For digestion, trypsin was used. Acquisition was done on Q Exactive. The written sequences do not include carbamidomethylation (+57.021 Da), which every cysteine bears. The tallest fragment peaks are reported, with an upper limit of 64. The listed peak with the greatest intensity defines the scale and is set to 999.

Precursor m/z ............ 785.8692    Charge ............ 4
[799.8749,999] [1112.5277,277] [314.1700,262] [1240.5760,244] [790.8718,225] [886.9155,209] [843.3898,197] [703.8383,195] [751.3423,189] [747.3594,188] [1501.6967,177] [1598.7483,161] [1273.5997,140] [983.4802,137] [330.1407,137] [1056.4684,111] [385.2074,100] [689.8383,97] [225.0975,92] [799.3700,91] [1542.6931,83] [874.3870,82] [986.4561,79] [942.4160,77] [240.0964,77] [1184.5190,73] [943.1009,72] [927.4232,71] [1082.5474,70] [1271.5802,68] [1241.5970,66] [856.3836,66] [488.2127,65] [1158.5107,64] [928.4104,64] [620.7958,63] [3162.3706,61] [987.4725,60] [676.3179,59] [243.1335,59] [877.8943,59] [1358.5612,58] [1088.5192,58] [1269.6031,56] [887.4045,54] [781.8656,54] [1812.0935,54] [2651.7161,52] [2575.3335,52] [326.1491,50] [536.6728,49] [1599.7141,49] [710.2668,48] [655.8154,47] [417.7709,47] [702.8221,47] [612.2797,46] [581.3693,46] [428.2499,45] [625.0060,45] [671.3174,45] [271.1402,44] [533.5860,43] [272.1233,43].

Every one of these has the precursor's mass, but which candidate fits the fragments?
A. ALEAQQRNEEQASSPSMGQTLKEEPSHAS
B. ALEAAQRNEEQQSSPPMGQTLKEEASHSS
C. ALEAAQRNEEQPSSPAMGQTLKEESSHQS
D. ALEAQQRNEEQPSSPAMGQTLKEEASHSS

Choice B, ALEAAQRNEEQQSSPPMGQTLKEEASHSS. b and y ions that find a matching peak: 12 for A, 22 for B, 8 for C and 12 for D.

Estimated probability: 99%
Peak labels: {"225.0975": "int SH", "243.1335": "int LE", "271.1402": "int AAQ", "272.1233": "int EAA", "314.1700": "b3", "330.1407": "y3", "385.2074": "b4", "488.2127": "y5", "533.5860": "y15+++", "612.2797": "b11-NH3++", "620.7958": "b11++", "676.3179": "b12-NH3++", "702.8221": "y13++", "751.3423": "y14++", "790.8718": "y15-H2O++", "799.8749": "y15++", "843.3898": "y16++", "856.3836": "y8-H2O", "874.3870": "y8", "877.8943": "y17-H2O++", "886.9155": "y17++", "942.4160": "y18-NH3++", "943.1009": "y26+++", "983.4802": "b9", "987.4725": "y9", "1088.5192": "y10", "1112.5277": "b10", "1240.5760": "b11", "1273.5997": "y12", "1501.6967": "y14", "1542.6931": "b14", "1598.7483": "y15"}